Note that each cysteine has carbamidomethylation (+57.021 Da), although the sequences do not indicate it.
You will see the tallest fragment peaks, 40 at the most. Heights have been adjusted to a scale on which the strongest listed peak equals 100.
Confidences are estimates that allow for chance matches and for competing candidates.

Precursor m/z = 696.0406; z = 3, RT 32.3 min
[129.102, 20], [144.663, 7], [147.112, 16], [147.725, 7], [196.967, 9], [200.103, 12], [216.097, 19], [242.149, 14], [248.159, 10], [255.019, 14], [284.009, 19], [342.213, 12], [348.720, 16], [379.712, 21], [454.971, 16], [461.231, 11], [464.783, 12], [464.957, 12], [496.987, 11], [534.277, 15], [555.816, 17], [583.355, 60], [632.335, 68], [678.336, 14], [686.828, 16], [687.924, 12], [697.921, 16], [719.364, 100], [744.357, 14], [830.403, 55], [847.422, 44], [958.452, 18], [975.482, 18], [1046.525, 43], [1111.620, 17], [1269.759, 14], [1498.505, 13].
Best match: KAAAQLLQSQAQQSGAQQTK picked at isotope +1
Probability: 90%
Monoisotopic mass: 2084.0974 Da | Bonds covered: 10 of 19 | Protein match: Septin-11 (SEPTIN11, Q9NVA2) | Residues: 399-418 | Taxon: Homo sapiens
Marked peaks:
[129.102, 20] = y1-H2O, [144.663, 7] = none, [147.112, 16] = y1, [147.725, 7] = none, [196.967, 9] = none, [200.103, 12] = int. AQ, [216.097, 19] = int. QS, [242.149, 14] = int. QL, [248.159, 10] = y2, [255.019, 14] = none, [284.009, 19] = none, [342.213, 12] = b4, [348.720, 16] = b7++, [379.712, 21] = none, [454.971, 16] = none, [461.231, 11] = none, [464.783, 12] = none, [464.957, 12] = none, [496.987, 11] = none, [534.277, 15] = none, [555.816, 17] = b11++, [583.355, 60] = b6, [632.335, 68] = y6, [678.336, 14] = none, [686.828, 16] = y13-NH3++, [687.924, 12] = none, [697.921, 16] = none, [719.364, 100] = y7, [744.357, 14] = none, [830.403, 55] = y8-NH3, [847.422, 44] = y8, [958.452, 18] = y9-NH3, [975.482, 18] = y9, [1046.525, 43] = y10, [1111.620, 17] = none, [1269.759, 14] = none, [1498.505, 13] = none.

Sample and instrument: This one is from Homo sapiens. Proteolytic enzyme: trypsin. Tandem mass spectra were obtained by HCD.